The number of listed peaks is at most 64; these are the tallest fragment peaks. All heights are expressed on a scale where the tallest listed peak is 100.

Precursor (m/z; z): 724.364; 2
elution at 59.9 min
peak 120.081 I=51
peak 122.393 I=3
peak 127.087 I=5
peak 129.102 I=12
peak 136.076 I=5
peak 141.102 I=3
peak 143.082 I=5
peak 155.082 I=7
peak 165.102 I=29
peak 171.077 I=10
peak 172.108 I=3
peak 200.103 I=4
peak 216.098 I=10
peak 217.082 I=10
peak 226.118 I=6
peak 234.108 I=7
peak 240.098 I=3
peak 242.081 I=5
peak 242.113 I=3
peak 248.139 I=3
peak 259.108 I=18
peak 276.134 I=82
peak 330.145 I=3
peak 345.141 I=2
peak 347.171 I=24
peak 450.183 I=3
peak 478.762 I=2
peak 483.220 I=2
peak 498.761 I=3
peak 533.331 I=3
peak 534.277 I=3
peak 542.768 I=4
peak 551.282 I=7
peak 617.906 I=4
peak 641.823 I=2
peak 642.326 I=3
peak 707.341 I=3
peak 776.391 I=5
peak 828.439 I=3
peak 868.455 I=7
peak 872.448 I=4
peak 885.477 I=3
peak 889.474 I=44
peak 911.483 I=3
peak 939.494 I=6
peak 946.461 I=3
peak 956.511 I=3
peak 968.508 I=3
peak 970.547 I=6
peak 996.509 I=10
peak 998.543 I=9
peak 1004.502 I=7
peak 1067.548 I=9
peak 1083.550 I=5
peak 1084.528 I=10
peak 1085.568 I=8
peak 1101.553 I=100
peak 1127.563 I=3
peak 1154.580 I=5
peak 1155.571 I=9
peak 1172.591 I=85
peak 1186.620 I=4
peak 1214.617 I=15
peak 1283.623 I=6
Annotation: 234.108 (y_2 +QS) | 450.183 (y_4 +SE) | 776.391 (y_7 +RGI) | 889.474 (y_8 +L) | 1004.502 (y_9 +D) | 1101.553 (y_10 +P) | 551.282 (y_10 2+) | 1172.591 (y_11 +A) | 276.134 (b_2 +FQ) | 347.171 (b_3 +A) | 828.439 (b_7) | 998.543 (b_9 +GI) | 1085.568 (b_10 +S) | 1214.617 (b_11 +E) | 216.098 (y_2-H2O) | 217.082 (y_2-NH3) | 345.141 (y_3-H2O) | 872.448 (y_8-NH3) | 1083.550 (y_10-H2O) | 1084.528 (y_10-NH3) | 542.768 (y_10-NH3 2+) | 1154.580 (y_11-H2O) | 1155.571 (y_11-NH3) | 1283.623 (y_12-NH3) | 641.823 (y_12-H2O 2+) | 259.108 (b_2-NH3) | 330.145 (b_3-NH3) | 248.139 (a_2) | 970.547 (a_9) | 1186.620 (a_11) | 172.108 (QA-CO internal) | 200.103 (QA internal) | 120.081 (imm F) | 642.326 (y_12-H2O 2+ M+1)
Best match: FQAPDLRGISEQS (99%)
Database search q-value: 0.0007; Source protein: Alpha-2-antiplasmin (SERPINF2, P08697); Species: Homo sapiens; Measured neutral mass: 1446.713 Da; Residues whose order the peaks leave open: F1-Q2, G8-I9, Q12-S13

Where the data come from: The sample was sourced from Homo sapiens. Recorded for this sample: extract: HLA-I bound peptides (immunoprecipitation). No protease step here; the peptides were measured undigested. Instrument: Orbitrap Fusion Lumos; fragmentation: HCD.